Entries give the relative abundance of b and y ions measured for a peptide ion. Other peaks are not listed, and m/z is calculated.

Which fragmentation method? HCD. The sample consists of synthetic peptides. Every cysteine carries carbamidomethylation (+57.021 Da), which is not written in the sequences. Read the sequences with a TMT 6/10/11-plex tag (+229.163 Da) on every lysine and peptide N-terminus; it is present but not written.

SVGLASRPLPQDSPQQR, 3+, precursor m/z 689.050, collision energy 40
175.119 37 y(1)
303.178 4 y(2)
317.202 20 b(1)
416.271 9 b(2)
450.777 15 b(7)^2
473.292 20 b(3)
478.233 7 y(8)^2
499.303 2 b(8)^2
528.289 16 y(4)
555.845 19 b(9)^2
586.376 29 b(4)
615.321 100 y(5)
657.413 25 b(5)
668.401 7 b(11)^2
704.868 2 y(12)^2
725.914 79 b(12)^2
730.348 9 y(6)
740.387 2 y(13)^2
744.445 9 b(6)
769.430 22 b(13)^2
796.929 1 y(14)^2
817.957 2 b(14)^2
825.440 8 y(15)^2
874.974 4 y(16)^2
881.986 7 b(15)^2
900.546 2 b(7)
946.015 8 b(16)^2
955.459 60 y(8)
1068.543 4 y(9)
1165.596 38 y(10)
1450.822 1 b(12)

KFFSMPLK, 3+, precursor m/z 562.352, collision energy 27
293.710 28 y(3)^2
294.218 16 b(1)^2
359.230 4 y(4)^2
367.752 12 b(2)^2
376.276 13 y(1)
441.286 33 b(3)^2
484.802 38 b(4)^2
489.360 7 y(2)
550.322 100 b(5)^2
586.413 66 y(3)
587.428 17 b(1)
598.849 2 b(6)^2
655.391 5 b(7)^2
717.453 7 y(4)
804.485 9 y(5)
951.553 2 y(6)
1098.622 3 y(7)
1099.637 6 b(5)

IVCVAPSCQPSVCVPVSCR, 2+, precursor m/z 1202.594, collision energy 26
175.119 4 y(1)
343.254 21 b(1)
422.182 5 y(3)
442.323 22 b(2)
602.353 21 b(3)
618.303 39 y(5)
701.422 45 b(4)
717.371 7 y(6)
772.459 100 b(5)
816.868 6 y(14)^2
852.387 4 y(15)^2
877.402 16 y(7)
956.544 5 b(7)
976.470 3 y(8)
1063.502 3 y(9)
1116.574 7 b(8)
1160.555 36 y(10)
1244.633 24 b(9)
1288.614 7 y(11)
1448.644 5 y(12)
1527.786 7 b(12)
1535.676 5 y(13)
1632.729 60 y(14)
1687.817 4 b(13)
1703.766 23 y(15)
1786.885 13 b(14)
1802.835 5 y(16)
1962.865 4 y(17)

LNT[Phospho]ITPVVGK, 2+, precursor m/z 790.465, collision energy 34
343.254 53 b(1)
376.276 21 y(1)
433.297 57 y(2)
457.297 42 b(2)
532.366 31 y(3)
631.434 5 y(4)
638.311 2 b(3)
728.487 100 y(5)
829.534 39 y(6)
852.443 3 b(5)
942.619 22 y(7)
1048.564 2 b(7)
1147.633 2 b(8)

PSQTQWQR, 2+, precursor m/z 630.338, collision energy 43
175.119 100 y(1)
303.178 17 y(2)
414.255 19 b(2)
489.257 12 y(3)
542.314 55 b(3)
617.315 10 y(4)
643.361 37 b(4)
718.363 20 y(5)
771.420 72 b(5)
846.422 11 y(6)
933.454 18 y(7)
957.499 16 b(6)

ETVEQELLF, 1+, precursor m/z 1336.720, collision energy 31
359.213 13 b(1)
460.260 19 b(2)
559.329 21 b(3)
688.371 37 b(4)
816.430 34 b(5)
945.473 100 b(6)
1058.557 77 b(7)
1171.641 38 b(8)